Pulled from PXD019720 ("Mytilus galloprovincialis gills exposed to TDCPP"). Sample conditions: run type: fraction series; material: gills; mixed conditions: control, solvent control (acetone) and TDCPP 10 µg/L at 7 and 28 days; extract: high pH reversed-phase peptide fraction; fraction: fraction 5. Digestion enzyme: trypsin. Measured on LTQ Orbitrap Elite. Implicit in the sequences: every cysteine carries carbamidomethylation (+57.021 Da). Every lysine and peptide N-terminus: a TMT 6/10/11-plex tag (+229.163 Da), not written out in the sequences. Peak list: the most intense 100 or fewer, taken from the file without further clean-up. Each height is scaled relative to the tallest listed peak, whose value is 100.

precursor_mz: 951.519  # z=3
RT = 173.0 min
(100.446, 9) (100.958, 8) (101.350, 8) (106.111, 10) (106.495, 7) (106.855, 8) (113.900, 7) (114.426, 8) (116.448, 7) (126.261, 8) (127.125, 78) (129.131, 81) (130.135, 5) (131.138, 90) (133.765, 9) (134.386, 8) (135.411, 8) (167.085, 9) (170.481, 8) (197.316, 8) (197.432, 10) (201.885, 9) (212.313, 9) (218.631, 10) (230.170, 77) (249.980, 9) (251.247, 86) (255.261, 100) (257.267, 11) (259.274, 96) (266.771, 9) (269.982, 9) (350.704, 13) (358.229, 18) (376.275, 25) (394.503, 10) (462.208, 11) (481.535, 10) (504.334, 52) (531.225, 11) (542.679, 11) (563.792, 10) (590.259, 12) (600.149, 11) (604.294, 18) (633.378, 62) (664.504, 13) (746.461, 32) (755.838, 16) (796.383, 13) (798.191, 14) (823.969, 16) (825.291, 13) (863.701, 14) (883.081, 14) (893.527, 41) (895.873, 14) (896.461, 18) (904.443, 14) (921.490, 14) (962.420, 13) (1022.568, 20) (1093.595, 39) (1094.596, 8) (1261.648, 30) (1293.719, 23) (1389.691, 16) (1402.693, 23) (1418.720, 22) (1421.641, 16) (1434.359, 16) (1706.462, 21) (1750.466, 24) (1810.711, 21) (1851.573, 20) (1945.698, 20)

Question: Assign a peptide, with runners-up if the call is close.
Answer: QMDKNADGQLSLAEFIEGAK
Assignment confidence: firm

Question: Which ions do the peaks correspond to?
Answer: y1 376.275 | y3 504.334 | y4 633.378 | y5 746.461 | y6 893.527 | y7 1022.568 | y8 1093.595 | y10 1293.719 | b1 358.229 | b3 604.294 | b7 1261.648 | whole tag 230.170 | reporter 127.125 | reporter 129.131 | reporter 130.135 | reporter 131.138 | y8 isotope 1094.596

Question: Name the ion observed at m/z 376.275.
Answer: The m/z 376.275 peak is y1, meaning the last residue (K), charge 1+.

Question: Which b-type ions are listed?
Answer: b1, b3 and b7.

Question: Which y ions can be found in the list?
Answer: y1, y3, y4, y5, y6, y7, y8 and y10.

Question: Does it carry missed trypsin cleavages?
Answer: The missed-cleavage count is 1, with no cut after K4.